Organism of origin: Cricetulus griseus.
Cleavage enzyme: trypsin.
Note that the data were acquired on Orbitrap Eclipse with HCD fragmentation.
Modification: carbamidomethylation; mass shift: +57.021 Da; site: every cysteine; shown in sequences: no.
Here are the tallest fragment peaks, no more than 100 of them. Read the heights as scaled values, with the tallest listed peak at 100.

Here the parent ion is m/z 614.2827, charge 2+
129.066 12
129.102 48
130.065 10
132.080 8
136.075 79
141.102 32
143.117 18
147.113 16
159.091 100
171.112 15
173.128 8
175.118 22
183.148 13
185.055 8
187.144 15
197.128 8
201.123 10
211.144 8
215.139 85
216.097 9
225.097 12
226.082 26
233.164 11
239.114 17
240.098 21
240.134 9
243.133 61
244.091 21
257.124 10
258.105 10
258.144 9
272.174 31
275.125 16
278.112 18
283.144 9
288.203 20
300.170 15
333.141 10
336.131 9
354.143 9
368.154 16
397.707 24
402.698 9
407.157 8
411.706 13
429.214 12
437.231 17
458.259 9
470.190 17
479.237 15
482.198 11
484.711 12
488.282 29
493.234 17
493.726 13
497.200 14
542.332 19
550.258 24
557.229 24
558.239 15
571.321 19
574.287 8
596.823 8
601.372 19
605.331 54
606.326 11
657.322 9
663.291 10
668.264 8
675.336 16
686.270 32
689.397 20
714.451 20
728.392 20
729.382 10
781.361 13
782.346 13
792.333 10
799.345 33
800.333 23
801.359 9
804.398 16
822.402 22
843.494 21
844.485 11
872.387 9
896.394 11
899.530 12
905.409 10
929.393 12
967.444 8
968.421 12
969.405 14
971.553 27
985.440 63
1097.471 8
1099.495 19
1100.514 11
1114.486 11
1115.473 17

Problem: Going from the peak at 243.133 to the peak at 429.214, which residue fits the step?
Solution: That is a gap of 186.081, so it matches tryptophan (W) (residue mass 186.079).

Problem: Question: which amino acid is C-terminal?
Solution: A (alanine).

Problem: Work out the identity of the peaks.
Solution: 333.141 y3 +QDA, 557.229 y5 +SH, 686.270 y6 +E, 799.345 y7 +L, 985.440 y8 +W, 1114.486 y9 +E, 243.133 b2 +IE, 429.214 b3 +W, 668.264 y6-H2O, 781.361 y7-H2O, 782.346 y7-NH3, 967.444 y8-H2O, 968.421 y8-NH3, 484.711 y8-NH3 2+, 1097.471 y9-NH3, 215.139 a2, 336.131 ESH-H2O internal, 354.143 ESH internal, 482.198 ESHQ internal, 159.091 W immonium

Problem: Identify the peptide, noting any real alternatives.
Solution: IEWLESHQDA
Probability correct: 0.99